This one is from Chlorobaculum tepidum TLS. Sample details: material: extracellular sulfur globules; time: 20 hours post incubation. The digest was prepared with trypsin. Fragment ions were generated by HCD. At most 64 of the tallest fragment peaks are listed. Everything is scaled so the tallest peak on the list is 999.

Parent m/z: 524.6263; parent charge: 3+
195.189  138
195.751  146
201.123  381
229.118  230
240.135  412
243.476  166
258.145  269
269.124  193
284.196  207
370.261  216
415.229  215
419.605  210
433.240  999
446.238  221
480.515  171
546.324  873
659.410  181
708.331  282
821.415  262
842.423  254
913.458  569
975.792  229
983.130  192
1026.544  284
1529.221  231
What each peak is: 433.24: y(4)+, 546.32: y(5)+ +L, 659.41: y(6)+ +L, 842.42: b(8)+, 913.46: b(9)+ +A, 1026.54: b(10)+ +L, 258.15: y(2)-NH3+, 415.23: y(4)-H2O+, 201.12: int. VE-CO, 229.12: int. VE, 284.20: int. LLG
Candidates:
* GGVEKIEEALLGTQK: 90%
Monoisotopic mass: 1570.8566 Da | Bond coverage: 4 of 14 | Protein match: Transcription termination/antitermination protein NusA (nusA, Q8KFT2) | Protein's organism: Chlorobaculum tepidum | Precursor neutral mass: 1570.857 Da